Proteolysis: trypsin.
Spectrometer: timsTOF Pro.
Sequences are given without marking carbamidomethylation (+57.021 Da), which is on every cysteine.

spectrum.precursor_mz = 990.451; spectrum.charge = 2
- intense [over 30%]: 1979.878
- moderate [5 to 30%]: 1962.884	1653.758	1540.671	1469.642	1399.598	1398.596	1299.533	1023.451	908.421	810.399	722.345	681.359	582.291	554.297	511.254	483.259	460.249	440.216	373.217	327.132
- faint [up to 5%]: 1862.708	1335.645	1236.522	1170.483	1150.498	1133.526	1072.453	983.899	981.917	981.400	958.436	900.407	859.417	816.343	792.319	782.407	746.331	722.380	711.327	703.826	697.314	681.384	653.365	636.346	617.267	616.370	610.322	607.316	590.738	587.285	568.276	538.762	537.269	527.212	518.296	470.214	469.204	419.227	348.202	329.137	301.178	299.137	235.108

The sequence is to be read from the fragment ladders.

The 2+ precursor ion, m/z 990.451, has neutral mass 1978.887 Da.

Start at 19.018 (water plus a proton) and follow the y series from the C-terminus:
y 373.217: +354.199 = a gap, not read here
y 460.249: +87.032 = S
y 607.316: +147.067 = F
y 722.345: +115.029 = D
y 908.421: +186.076 = W
y 1023.451: +115.030 = D
y 1170.483: +147.032 = M(+15.99)
y 1299.533: +129.050 = E
y 1398.596: +99.063 = V
y 1469.642: +71.046 = A
y 1540.671: +71.029 = A
y 1653.758: +113.087 = L/I
How far from the last y ion to MH+? 326.14 = possibly Y + Y

Series: b; read from: N-terminus; start: a proton (1.007):
b2 327.132: +326.125 = possibly Y + Y
b3 440.216: +113.084 = L/I
b4 511.254: +71.038 = A
b5 582.291: +71.037 = A
b6 681.359: +99.068 = V
b7 810.399: +129.040 = E
b9 1072.453: +262.054 = perhaps D + M(+15.99) (order unknown)

Reading, N- to C-terminus: [326.125 Da]LAAVEM(+15.99)DWDFS[354.199 Da] (unresolved stretches are given as masses). L stands for leucine or isoleucine, which have the same mass.

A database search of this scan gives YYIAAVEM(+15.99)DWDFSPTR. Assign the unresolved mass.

Gap 326.125 -> YY (326.127)
Gap 354.199 -> PTR (354.202)
Total: 1978.877 Da calculated, 1978.887 Da from the precursor.

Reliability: 0.99
Fragment ions: 1979.878 [p], 681.359 [b6], 511.254 [b4], 1299.533 [y10], 1653.758 [y14], 440.216 [b3], 582.291 [b5], 1540.671 [y13], 1469.642 [y12], 460.249 [y4], 908.421 [y7], 1023.451 [y8], 327.132 [b2], 722.345 [y6], 1399.598 [y11 M+1], 554.297 [a5], 373.217 [y3], 810.399 [b7], 1398.596 [y11], 483.259 [a4], 653.365 [a6], 607.316 [y5], 1170.483 [y9], 299.137 [a2], 900.407 [y15-NH3^2+], 1072.453 [b9], 419.227 [int(YIAA)], 981.917 [p-NH3^2+], 235.108 [int(FS)], 782.407 [a7]